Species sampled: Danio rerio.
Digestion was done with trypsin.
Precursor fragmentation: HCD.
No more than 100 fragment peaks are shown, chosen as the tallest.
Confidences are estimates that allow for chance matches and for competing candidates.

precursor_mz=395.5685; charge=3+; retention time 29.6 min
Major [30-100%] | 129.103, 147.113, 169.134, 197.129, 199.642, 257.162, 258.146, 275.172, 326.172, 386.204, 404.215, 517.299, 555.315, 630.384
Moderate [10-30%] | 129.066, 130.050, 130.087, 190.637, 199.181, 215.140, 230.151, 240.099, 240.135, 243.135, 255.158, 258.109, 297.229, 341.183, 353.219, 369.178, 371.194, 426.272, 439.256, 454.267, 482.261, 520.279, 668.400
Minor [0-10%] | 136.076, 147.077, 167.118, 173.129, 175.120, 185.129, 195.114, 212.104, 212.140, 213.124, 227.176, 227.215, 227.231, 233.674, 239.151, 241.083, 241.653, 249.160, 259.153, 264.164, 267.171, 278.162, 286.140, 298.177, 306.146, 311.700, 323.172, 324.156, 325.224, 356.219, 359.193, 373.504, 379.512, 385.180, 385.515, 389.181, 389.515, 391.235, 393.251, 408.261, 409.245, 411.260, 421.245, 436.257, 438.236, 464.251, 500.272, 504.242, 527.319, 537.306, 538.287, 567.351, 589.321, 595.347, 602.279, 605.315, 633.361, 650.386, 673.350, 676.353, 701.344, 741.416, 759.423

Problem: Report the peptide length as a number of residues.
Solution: Length: 10 residues.

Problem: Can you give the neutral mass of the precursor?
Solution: Using (m/z − 1.00728) × 3, the mass is 1183.684 Da.

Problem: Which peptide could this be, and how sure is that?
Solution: TKPVEIIEQK - 0.99

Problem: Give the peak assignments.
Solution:
129.103 y1-H2O
130.087 y1-NH3
147.113 y1
169.134 internal PV-CO
197.129 internal PV
199.181 internal II-CO
212.140 b2-H2O
213.124 b2-NH3
215.140 internal EI-CO
227.176 internal II
230.151 b2
240.099 internal EQ-H2O
243.135 internal EI
257.162 y2-H2O
258.109 internal EQ
258.146 y2-NH3
259.153 y4++
275.172 y2
278.162 b5++
325.224 internal KPV
326.172 internal PVE
356.219 internal EII
371.194 internal IEQ
386.204 y3-H2O
404.215 y3
408.261 b4-H2O
409.245 b4-NH3
426.272 b4
439.256 internal PVEI
454.267 internal KPVE
500.272 y4-NH3
517.299 y4
527.319 a5
537.306 b5-H2O
538.287 b5-NH3
555.315 b5
630.384 y5
650.386 b6-H2O
668.400 b6
741.416 y6-H2O
759.423 y6